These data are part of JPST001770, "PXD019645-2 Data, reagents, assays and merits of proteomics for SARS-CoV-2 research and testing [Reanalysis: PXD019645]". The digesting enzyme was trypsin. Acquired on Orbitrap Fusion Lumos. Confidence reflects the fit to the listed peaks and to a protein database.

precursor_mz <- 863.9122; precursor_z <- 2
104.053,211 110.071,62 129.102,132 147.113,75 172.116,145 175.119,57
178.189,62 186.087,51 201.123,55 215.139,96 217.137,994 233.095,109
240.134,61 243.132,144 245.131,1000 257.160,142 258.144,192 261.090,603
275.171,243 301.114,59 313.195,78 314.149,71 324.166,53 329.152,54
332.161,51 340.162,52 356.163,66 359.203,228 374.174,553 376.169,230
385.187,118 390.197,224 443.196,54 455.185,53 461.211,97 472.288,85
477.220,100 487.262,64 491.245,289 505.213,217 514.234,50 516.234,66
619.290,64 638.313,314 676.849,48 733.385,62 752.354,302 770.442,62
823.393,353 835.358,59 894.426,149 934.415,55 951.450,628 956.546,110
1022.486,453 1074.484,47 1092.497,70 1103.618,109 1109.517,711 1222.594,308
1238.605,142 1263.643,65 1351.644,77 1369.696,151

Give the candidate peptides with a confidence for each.
* MLMELSAGAANFTDQK | 0.99

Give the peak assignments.
245.131	b2
217.137	a2
1109.517	y11
951.450	y9
261.090	int. ME
374.174	int. LME
1022.486	y10
823.393	y7
638.313	y5
1222.594	y12
752.354	y6
491.245	y4
275.171	y2
376.169	b3
390.197	y3
505.213	b4
104.053	Imm-M
258.144	y2-NH3
894.426	y8
243.132	int. EL
257.160	y2-H2O
129.102	y1-H2O
233.095	int. ME-CO
477.220	a4
215.139	int. EL-CO
1351.644	y13
147.113	y1
1092.497	y11-NH3
356.163	int. LME-H2O
201.123	int. LS
934.415	y9-NH3
186.087	int. AN

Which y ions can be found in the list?
y1, y2, y3, y4, y5, y6, y7, y8, y9, y10, y11, y12 and y13.

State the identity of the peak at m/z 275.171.
Identity of m/z 275.171: y2 - the last 2 residues (QK), charge 1+.

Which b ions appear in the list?
b2, b3 and b4.

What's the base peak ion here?
m/z 245.131: b2, the first 2 residues (ML), charge 1+.